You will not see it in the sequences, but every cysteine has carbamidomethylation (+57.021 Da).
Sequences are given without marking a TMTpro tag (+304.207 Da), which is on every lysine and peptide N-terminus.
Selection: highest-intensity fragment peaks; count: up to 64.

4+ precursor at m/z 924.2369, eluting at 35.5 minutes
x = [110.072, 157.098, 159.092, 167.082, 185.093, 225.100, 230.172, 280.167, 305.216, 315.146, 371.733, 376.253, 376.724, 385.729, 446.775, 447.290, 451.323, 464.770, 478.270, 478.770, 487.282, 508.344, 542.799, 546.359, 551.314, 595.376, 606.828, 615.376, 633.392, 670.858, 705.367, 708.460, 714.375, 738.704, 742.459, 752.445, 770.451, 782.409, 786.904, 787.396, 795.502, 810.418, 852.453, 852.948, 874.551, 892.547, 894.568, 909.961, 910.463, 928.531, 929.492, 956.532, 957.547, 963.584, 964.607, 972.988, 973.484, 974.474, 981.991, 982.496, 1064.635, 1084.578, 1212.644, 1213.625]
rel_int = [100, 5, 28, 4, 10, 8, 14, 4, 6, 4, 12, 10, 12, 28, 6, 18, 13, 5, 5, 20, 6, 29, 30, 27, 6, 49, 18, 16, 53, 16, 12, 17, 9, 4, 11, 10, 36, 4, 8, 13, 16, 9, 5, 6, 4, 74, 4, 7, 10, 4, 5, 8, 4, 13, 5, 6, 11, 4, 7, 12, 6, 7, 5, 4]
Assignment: AAVSHWQQQSYLDSGIHSGATTTAPSLSGK, probability 0.99
Modified residues: only the fixed ones; Formula: C149[13C]14H255N41[15N]4O52; Calculated mass: 3692.9044 Da; Backbone bonds with an ion: 20 of 29; Protein: Catenin beta-1 (Ctnnb1, Q02248); Position in protein: 20-49; Species: Mus musculus; Precursor neutral mass: 3692.918 Da; Residues the ladder does not order: Y11-L12, S14-G15, I16-T22, P25-S26
Assignments: y1 (451.323), y2 (508.344), y3 (595.376), y4 (708.460), y6 (892.547), y6++ (446.775), y7 (963.584), y8 (1064.635), b1 (376.253), b2 (447.290), b3 (546.359), b4 (633.392), b5 (770.451), b5++ (385.729), b6 (956.532), b6++ (478.770), b7++ (542.799), b8 (1212.644), b8++ (606.828), b9++ (670.858), b10++ (714.375), b12++ (852.453), b13++ (909.961), b15++ (981.991), b4-H2O (615.376), b5-H2O (752.445), b5-H2O++ (376.724), b10-H2O++ (705.367), b11-H2O++ (786.904), b11-NH3++ (787.396), b15-H2O++ (972.988), b15-NH3++ (973.484), a5 (742.459), a6 (928.531), internal PS-CO (157.098), internal PS-H2O (167.082), internal PS (185.093), internal SH (225.100), internal WQ (315.146), immonium H (110.072), immonium W (159.092), tag ion (305.216), b12++ isotope (852.948), b13++ isotope (910.463), b15++ isotope (982.496)

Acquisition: Species: Mus musculus. The sample: material: medial prefrontal cortex. Enzyme used for proteolysis: trypsin. MS/MS acquired on Orbitrap Fusion Lumos.